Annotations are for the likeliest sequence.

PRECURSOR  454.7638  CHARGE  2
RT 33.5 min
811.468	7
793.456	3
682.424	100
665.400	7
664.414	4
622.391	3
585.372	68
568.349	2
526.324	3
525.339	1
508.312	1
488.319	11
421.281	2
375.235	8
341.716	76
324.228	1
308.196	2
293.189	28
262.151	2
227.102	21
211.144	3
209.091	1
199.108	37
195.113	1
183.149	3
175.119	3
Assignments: 175.12 = y1; 262.15 = y2; 375.24 = y3; 488.32 = y4; 585.37 = y5; 293.19 = y5++; 682.42 = y6; 341.72 = y6++; 811.47 = y7; 227.10 = b2; 568.35 = y5-NH3; 664.41 = y6-H2O; 665.40 = y6-NH3; 793.46 = y7-H2O; 209.09 = b2-H2O; 199.11 = a2; 183.15 = PL-CO internal; 195.11 = PP internal; 211.14 = PL internal; 308.20 = PPL internal; 324.23 = PLL internal; 421.28 = PPLL internal; 508.31 = PPLLS internal
Top hit: PEPPLLSR [99%]
Elemental formula: C41H69N11O12
Calculated monoisotopic mass: 907.5127 Da
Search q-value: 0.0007
Protein match: Transforming growth factor beta-1 proprotein (Tgfb1, P04202)
Location: 145-152
Organism: Mus musculus
Neutral mass: 907.513 Da
Order taken from the database: none

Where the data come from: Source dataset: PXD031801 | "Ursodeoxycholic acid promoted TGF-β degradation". The sample was obtained from Mus musculus. Experimental condition: strain: HEK293T; material: immunoprecipitate from cells. Proteins were proteolysed with trypsin. The instrument was Orbitrap Fusion Lumos, and the fragmentation method was HCD.